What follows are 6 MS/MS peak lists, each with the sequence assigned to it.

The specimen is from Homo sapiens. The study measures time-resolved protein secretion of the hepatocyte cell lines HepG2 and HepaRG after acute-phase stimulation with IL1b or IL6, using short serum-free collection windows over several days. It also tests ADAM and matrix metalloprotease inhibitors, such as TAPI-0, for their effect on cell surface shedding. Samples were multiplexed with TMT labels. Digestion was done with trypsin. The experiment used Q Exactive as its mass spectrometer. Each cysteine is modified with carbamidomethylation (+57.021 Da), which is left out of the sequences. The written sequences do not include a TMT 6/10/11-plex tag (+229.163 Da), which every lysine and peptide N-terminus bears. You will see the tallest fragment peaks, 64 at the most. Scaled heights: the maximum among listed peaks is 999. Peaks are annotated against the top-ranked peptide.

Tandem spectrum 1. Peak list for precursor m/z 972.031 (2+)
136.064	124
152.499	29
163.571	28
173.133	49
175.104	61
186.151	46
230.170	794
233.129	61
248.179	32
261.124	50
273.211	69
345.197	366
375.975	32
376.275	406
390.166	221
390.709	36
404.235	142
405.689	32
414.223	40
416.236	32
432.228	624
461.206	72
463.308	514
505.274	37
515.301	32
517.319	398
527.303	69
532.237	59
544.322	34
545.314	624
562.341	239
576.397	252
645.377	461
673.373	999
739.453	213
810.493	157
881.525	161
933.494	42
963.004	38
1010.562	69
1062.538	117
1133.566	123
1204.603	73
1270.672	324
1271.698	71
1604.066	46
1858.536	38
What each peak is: 230.17 intact tag; 233.13 int. PY-28; 261.12 int. PY; 345.20 b1; 376.28 y1; 390.17 int. PYE; 404.24 a2; 414.22 b2-18; 432.23 b2; 461.21 int. PYEA; 463.31 y2; 517.32 a3; 527.30 b3-18; 532.24 int. PYEAA; 545.31 b3; 576.40 y3; 645.38 a4; 673.37 b4; 739.45 y4; 810.49 y5; 881.53 y6; 933.49 b6; 1010.56 y7; 1062.54 b7; 1133.57 b8; 1204.60 b9; 1270.67 y9
Likeliest peptide: DSLQPYEAAYLSK
Match probability: 99%
Calculated mass: 1942.0453 Da
Explained intensity: 87%
Cleavages seen: 11 of 12
Protein match: Conserved oligomeric Golgi complex subunit 5 (COG5, Q9UP83)

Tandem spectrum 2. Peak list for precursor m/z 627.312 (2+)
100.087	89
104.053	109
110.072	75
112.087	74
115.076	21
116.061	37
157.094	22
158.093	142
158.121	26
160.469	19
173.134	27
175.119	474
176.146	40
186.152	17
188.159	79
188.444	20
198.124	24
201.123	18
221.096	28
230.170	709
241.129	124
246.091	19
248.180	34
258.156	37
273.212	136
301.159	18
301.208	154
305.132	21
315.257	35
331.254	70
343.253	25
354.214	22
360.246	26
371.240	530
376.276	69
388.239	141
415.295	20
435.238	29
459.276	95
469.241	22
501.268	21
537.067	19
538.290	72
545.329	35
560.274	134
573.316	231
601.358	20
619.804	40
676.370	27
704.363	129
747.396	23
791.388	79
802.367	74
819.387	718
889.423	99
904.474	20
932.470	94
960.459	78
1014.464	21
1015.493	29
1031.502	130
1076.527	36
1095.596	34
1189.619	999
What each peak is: 104.05 immonium M; 112.09 immonium R-17; 158.09 y1-17; 175.12 y1; 230.17 intact tag; 258.16 y2-64; 273.21 a1; 301.21 b1; 360.25 a2; 371.24 y3-64; 388.24 b2; 435.24 y3; 459.28 b3; 573.32 b4; 704.36 b5; 791.39 a6; 802.37 b6-17; 819.39 b6; 889.42 y8-64; 904.47 a7; 932.47 b7
Likeliest peptide: ASANMDLM[+15.9949]R
Match probability: 99%
Calculated mass: 1252.6107 Da
Explained intensity: 60%
Cleavages seen: 8 of 8
Protein match: Cytosol aminopeptidase (LAP3, P28838)

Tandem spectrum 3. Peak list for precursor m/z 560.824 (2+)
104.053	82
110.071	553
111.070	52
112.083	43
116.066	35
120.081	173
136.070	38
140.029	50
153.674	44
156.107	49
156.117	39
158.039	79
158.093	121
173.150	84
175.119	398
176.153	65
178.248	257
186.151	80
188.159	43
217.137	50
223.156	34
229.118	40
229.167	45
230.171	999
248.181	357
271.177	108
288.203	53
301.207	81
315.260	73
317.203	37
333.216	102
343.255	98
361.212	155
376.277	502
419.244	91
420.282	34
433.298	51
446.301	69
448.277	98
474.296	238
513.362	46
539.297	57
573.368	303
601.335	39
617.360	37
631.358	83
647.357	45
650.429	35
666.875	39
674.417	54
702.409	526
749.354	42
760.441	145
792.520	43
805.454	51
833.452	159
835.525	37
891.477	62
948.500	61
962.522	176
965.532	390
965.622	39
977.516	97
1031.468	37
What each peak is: 104.05 immonium M; 158.09 y1-17; 175.12 y1; 230.17 intact tag; 271.18 y2-17; 288.20 y2; 333.22 a1; 361.21 b1; 419.24 y3; 446.30 a2; 474.30 b2; 573.37 b3; 647.36 y5; 674.42 a4; 702.41 b4; 760.44 y6; 805.45 a5; 833.45 b5
Likeliest peptide: MIVEMLR
Match probability: 99%
Calculated mass: 1119.6347 Da
Explained intensity: 45%
Cleavages seen: 6 of 6

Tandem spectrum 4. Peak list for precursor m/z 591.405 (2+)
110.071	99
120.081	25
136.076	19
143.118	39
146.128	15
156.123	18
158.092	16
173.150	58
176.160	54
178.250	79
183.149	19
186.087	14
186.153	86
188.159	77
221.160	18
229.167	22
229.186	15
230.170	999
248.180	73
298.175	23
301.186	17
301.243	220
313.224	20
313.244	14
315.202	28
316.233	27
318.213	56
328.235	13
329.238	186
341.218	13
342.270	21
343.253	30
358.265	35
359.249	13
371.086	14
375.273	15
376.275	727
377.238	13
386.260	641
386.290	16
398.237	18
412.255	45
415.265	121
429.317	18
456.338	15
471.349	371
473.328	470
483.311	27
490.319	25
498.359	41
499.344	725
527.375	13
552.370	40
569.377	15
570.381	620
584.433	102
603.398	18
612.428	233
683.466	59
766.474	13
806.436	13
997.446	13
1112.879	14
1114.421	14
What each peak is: 230.17 intact tag; 301.24 a1; 329.24 b1; 358.27 a2; 359.25 y1-17; 376.28 y1; 386.26 b2; 471.35 a3; 473.33 y2; 499.34 b3; 552.37 y3-18; 570.38 y3; 584.43 a4; 612.43 b4; 683.47 y4
Likeliest peptide: VGIIPPK
Match probability: 99%
Calculated mass: 1180.7949 Da
Explained intensity: 79%
Cleavages seen: 6 of 6
Protein match: 26S proteasome regulatory subunit 10B (PSMC6, P62333)

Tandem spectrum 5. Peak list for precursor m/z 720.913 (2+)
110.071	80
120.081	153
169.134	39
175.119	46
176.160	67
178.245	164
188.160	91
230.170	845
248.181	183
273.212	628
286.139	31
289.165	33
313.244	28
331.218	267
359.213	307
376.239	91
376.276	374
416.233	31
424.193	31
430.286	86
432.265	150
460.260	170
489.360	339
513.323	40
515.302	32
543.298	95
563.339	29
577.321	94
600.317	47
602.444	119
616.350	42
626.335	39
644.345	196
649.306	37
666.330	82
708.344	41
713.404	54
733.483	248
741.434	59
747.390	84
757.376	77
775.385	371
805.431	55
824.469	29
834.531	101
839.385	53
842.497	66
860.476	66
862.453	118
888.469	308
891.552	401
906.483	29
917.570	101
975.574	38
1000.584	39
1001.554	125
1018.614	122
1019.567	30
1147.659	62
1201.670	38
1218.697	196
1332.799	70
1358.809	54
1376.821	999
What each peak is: 230.17 intact tag; 331.22 a1; 359.21 b1; 376.28 y1; 432.27 a2; 460.26 b2; 489.36 y2; 543.30 b3-64; 602.44 y3; 644.35 b4-64; 708.34 b4; 733.48 y4; 775.39 b5-64; 834.53 y5; 839.39 b5; 888.47 b6-64; 917.57 y6-64; 1001.55 b7-64; 1018.61 y7-64
Likeliest peptide: ETM[+15.9949]TMILK
Match probability: 99%
Calculated mass: 1439.8134 Da
Explained intensity: 47%
Cleavages seen: 7 of 7
Protein match: Ribosomal protein S6 kinase alpha-3 (RPS6KA3, P51812)

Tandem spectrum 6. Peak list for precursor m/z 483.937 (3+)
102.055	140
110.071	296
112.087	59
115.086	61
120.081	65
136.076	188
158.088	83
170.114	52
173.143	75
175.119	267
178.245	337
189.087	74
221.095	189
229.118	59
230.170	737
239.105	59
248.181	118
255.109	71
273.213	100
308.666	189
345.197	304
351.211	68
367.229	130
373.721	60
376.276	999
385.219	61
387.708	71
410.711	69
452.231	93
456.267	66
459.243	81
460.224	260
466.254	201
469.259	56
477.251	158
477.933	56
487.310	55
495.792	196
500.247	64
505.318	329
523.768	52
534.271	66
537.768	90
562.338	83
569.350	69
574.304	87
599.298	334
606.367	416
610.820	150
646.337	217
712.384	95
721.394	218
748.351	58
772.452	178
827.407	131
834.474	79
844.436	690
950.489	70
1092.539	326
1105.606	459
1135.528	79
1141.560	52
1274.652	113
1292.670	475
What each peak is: 102.06 immonium E; 112.09 immonium R-17; 229.12 int. LD; 230.17 intact tag; 308.67 b3^2; 345.20 b1; 376.28 y1; 385.22 int. DRL; 460.22 b2; 477.93 p-18^3; 487.31 y2-18; 495.79 y6^2; 500.25 int. DRLD; 505.32 y2; 537.77 b7^2; 599.30 b3-17; 606.37 y3; 712.38 b4-17; 721.39 y4; 827.41 b5-17; 834.47 y5; 844.44 b5; 1105.61 y7
Likeliest peptide: DDRLDTEK
Match probability: 99%
Calculated mass: 1448.7877 Da
Explained intensity: 54%
Cleavages seen: 7 of 7
Protein match: TBC1 domain family member 7 (TBC1D7, Q9P0N9)